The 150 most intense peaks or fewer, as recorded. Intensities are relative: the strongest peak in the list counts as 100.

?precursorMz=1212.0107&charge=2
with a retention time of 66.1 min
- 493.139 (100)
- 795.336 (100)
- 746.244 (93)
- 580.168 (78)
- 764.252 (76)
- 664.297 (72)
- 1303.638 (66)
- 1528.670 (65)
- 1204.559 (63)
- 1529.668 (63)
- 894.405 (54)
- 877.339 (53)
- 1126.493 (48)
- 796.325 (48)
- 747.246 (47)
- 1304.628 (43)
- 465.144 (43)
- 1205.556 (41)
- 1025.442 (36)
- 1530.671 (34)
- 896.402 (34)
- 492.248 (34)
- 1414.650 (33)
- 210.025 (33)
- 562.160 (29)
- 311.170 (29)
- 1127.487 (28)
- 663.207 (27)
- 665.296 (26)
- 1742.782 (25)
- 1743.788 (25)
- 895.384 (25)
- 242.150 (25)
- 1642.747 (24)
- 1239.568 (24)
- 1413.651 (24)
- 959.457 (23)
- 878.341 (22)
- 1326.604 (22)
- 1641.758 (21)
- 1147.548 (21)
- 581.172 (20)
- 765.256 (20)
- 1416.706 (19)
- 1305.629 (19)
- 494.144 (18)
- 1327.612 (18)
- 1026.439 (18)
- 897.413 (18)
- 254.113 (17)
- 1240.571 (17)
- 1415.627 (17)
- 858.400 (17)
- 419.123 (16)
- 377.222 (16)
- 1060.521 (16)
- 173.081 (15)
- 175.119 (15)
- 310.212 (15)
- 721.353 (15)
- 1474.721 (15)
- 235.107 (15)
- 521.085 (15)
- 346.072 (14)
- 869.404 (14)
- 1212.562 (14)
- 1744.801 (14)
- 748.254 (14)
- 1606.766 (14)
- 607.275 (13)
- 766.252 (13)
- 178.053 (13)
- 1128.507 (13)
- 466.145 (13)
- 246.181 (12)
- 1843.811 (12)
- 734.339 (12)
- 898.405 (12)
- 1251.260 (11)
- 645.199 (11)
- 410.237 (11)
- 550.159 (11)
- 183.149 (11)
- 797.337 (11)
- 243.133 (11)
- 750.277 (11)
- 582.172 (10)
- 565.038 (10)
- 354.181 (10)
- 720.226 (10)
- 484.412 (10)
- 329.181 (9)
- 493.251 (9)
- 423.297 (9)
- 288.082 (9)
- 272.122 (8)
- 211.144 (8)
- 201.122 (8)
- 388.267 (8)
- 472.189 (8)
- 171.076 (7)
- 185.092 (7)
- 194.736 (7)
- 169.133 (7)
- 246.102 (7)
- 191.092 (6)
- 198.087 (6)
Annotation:
mz,ion
246.181,y2
377.222,y3
492.248,y4
607.275,y5
664.297,y6
795.336,y7
894.405,y8
1025.442,y9
1126.493,y10
1239.568,y11
1326.604,y12
1413.651,y13
1528.670,y14
1641.758,y15
1742.782,y16
346.072,b3
493.139,b4
580.168,b5
562.160,b5-H2O
663.207,b6-H2O
764.252,b7-H2O
877.339,b8-H2O
465.144,a4
201.122,int SL
235.107,int FS
288.082,int GDD
419.123,int MGDD
466.145,a4 iso1
493.251,y4 iso1
494.144,b4 iso1
581.172,b5 iso1
582.172,b5 iso2
665.296,y6 iso1
765.256,b7-H2O iso1
766.252,b7-H2O iso2
878.341,b8-H2O iso1
1026.439,y9 iso1
1127.487,y10 iso1
1240.571,y11 iso1
1327.612,y12 iso1
1414.650,y13 iso1
1529.668,y14 iso1
1530.671,y14 iso2
1743.788,y16 iso1
1744.801,y16 iso2
Leading candidate: C(pyrocam)SDFSTTIDSSLTMVMGDDMVK
How sure: leaning, 70%
Close rivals: another sequence or form - doubtful, 30%
Precursor neutral mass: 2422.007 Da

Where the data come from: Sampled organism(s): Arabidopsis thaliana. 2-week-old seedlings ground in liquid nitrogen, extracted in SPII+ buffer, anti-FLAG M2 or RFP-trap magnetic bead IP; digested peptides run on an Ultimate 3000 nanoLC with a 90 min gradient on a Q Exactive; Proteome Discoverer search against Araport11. Experimental condition: strain: Col-0; material: seedlings; time: 2 weeks old. The peptides result from digestion with trypsin. Precursors were fragmented using HCD; instrument: Q Exactive.